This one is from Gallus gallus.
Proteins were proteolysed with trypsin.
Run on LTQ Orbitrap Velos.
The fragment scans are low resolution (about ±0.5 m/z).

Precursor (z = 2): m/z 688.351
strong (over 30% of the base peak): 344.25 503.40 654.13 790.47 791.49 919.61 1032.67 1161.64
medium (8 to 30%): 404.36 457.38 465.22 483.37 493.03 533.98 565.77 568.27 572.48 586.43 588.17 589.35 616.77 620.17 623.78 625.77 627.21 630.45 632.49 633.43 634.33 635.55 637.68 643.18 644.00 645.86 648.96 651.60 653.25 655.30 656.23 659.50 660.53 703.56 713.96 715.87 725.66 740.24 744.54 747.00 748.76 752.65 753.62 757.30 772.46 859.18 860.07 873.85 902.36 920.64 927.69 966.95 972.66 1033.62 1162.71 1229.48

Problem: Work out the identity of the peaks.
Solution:
404.36,y3
503.40,y4
632.49,y5
703.56,y6
790.47,y7
919.61,y8
1032.67,y9
1161.64,y10
344.25,b3
457.38,b4
586.43,b5
744.54,b7
972.66,b9
633.43,y5+i
791.49,y7+i
920.64,y8+i
1033.62,y9+i
1162.71,y10+i

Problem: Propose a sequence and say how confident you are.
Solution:
1. TIEIESAEVEQK, near certain

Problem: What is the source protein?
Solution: Dynein axonemal heavy chain 12 (DNAH12, A0A8V1ACC8), residues 2570 to 2581.